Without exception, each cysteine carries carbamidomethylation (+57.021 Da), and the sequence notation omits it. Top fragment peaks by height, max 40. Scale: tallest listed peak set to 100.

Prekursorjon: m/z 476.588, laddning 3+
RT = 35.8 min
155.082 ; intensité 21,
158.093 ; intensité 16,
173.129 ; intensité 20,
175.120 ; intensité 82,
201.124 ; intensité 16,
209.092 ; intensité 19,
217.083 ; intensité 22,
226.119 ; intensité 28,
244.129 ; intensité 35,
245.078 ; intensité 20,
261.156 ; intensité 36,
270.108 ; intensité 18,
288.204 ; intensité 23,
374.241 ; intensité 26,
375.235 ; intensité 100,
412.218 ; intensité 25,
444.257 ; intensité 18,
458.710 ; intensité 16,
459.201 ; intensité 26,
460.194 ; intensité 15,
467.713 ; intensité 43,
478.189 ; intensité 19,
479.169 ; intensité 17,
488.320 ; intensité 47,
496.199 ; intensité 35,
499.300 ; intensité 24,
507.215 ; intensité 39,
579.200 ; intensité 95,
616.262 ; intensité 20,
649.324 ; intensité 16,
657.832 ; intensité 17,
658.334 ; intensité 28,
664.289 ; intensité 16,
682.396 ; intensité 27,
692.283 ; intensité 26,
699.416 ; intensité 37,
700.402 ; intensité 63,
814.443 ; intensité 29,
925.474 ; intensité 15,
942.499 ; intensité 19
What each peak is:
| m/z | ion |
|---|---|
| 375.235 | y3 |
| 175.120 | y1 |
| 700.402 | y6-NH3 |
| 488.320 | y4 |
| 699.416 | y6-H2O |
| 814.443 | y7 |
| 288.204 | y2 |
| 942.499 | y8 |
| 657.832 | y11^2 |
| 649.324 | y11-NH3^2 |
| 158.093 | y1-NH3 |
| 925.474 | y8-NH3 |
Leading candidate: IKDEQD[Dehydrated]QTLSLR
Confidence: 0.45
Other contenders: IKDEQDQT[Dehydrated]LSLR, 0.40
Source protein: Succinate dehydrogenase [ubiquinone] iron-sulfur subunit, mitochondrial (CHLRE_06g264200v5, A8HX04)
Position in protein: 96-107
Taxon: Chlamydomonas reinhardtii
Neutral mass: 1426.742 Da

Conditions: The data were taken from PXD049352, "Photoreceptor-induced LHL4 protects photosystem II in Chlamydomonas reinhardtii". Species of origin: Chlamydomonas reinhardtii. Enzyme used for proteolysis: trypsin. The instrument used was Orbitrap Exploris 480.